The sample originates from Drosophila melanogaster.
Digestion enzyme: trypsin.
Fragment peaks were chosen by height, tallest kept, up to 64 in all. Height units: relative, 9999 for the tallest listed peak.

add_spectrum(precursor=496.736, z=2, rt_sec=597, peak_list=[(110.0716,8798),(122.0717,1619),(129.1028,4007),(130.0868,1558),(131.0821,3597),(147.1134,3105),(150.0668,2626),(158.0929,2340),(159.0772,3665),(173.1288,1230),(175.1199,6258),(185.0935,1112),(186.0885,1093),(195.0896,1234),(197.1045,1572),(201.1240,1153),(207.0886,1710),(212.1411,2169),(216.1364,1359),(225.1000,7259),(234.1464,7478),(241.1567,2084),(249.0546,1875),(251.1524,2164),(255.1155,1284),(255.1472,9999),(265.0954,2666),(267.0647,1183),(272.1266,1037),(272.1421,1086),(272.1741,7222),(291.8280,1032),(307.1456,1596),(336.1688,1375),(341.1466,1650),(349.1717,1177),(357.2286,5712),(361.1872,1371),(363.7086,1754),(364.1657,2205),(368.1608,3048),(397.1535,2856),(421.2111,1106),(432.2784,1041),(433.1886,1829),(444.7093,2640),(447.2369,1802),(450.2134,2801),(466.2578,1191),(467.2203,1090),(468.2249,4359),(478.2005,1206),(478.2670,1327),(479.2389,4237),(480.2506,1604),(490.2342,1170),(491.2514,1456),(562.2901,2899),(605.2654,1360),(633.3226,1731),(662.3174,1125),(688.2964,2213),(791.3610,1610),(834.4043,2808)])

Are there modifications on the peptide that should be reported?
No.

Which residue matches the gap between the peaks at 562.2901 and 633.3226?
The gap amounts to 71.0325; the matching residue is alanine (A) at residue mass 71.0371.

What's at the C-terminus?
K (lysine).

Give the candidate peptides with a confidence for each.
1. SASNAAAADSK, high

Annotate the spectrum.
234.1464 (y2), 129.1028 (y1-H2O), 159.0772 (b2), 131.0821 (a2), 147.1134 (y1), 562.2901 (y6), 834.4043 (y9), 444.7093 (y10-NH3 2+), 633.3226 (y7), 130.0868 (y1-NH3), 491.2514 (y5), 216.1364 (y2-H2O), 349.1717 (y3)

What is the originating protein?
Ciz1 zinc finger protein, isoform A (Ciz1, Q9VT61), residues 909 to 919.

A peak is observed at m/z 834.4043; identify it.
Identity of m/z 834.4043: y9 - the last 9 residues (SNAAAADSK), charge 1+.

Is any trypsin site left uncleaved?
The peptide contains none.

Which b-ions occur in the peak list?
b2.